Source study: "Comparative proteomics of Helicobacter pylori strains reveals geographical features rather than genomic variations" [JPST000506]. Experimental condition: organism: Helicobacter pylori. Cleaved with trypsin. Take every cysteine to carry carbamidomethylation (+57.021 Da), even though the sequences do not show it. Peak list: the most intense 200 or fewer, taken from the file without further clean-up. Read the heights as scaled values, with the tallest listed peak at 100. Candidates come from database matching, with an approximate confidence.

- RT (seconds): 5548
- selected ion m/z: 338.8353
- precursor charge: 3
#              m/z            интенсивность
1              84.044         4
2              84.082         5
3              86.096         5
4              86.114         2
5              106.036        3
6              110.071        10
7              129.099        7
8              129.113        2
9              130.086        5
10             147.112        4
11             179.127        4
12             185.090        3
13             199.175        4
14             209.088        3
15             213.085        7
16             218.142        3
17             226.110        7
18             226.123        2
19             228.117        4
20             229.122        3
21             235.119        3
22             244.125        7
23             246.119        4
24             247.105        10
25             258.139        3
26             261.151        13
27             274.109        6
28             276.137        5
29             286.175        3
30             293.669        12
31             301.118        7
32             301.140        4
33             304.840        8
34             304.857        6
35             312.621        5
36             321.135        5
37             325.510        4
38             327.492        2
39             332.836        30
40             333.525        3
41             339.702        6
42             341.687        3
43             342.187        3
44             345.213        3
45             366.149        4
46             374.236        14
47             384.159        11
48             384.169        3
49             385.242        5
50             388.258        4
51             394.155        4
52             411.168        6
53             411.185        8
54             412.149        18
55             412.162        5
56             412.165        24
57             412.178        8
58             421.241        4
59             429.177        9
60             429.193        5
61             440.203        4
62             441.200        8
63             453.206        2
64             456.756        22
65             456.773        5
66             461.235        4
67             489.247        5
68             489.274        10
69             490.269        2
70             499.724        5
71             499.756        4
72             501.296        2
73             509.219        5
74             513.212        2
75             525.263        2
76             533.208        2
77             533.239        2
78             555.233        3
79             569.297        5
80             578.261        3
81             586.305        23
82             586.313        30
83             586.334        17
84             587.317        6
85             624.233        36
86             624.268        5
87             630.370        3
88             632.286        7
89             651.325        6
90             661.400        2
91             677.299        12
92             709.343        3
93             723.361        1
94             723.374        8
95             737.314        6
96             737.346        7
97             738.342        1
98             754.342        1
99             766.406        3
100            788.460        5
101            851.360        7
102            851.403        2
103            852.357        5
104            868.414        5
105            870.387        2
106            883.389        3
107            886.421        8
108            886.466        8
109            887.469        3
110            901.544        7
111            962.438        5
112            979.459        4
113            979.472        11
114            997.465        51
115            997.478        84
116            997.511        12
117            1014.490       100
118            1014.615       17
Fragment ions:
1014.490: parent
624.233: b5-NH3
586.313: y5
332.836: parent-H2O+++
374.236: y3
261.151: y2
293.669: y5++
489.274: y4
110.071: immonium H
411.185: b3-H2O
723.374: y6
886.421: y7
244.125: y2-NH3
851.360: b7-NH3
737.314: b6-NH3
587.317: y5 isotope
86.096: immonium L/I
312.621: b5-NH3++
429.193: b3
130.086: y1-NH3
321.135: b5++
412.162: b3-NH3
569.297: y5-NH3
852.357: b7-NH3 isotope
509.219: b4-NH3
868.414: y7-H2O
147.112: y1
84.044: immonium Q-NH3
754.342: b6
Putative IDs:
* QYHPDLNK (prob. 0.99)
PTMs: none
Formula: C45H67N13O14
Monoisotopic mass: 1013.4930 Da
Matched intensity: 37%
Bonds covered: 7 of 7
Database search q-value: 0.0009
Neutral mass: 1013.484 Da